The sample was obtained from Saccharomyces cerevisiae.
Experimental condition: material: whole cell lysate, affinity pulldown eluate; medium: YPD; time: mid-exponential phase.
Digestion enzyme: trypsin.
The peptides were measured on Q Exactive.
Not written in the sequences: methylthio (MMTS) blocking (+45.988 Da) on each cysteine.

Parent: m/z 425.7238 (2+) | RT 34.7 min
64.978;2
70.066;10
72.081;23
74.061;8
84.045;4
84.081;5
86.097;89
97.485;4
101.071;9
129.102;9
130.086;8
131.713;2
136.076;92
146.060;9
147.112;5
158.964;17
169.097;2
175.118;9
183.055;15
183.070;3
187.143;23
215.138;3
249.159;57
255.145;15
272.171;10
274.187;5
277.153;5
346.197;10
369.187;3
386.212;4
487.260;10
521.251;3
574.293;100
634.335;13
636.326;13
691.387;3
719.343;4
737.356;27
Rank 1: LYSTNPR (99%)
Modifications: none
Error: -1.7 ppm
Explained intensity: 70%
Cleavages seen: 6 of 6
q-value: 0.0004
Stretches of unproven order: none
Identified fragments:
64.978;2 = ?
70.066;10 = P immonium
72.081;23 = ?
74.061;8 = T immonium
84.045;4 = ?
84.081;5 = ?
86.097;89 = L/I immonium
97.485;4 = ?
101.071;9 = ?
129.102;9 = ?
130.086;8 = ?
131.713;2 = ?
136.076;92 = Y immonium
146.060;9 = ?
147.112;5 = ?
158.964;17 = ?
169.097;2 = ?
175.118;9 = y1
183.055;15 = ?
183.070;3 = ?
187.143;23 = ?
215.138;3 = ?
249.159;57 = a2
255.145;15 = y2-17
272.171;10 = y2
274.187;5 = ?
277.153;5 = b2
346.197;10 = ?
369.187;3 = ?
386.212;4 = y3
487.260;10 = y4
521.251;3 = ?
574.293;100 = y5
634.335;13 = ?
636.326;13 = ?
691.387;3 = ?
719.343;4 = y6-18
737.356;27 = y6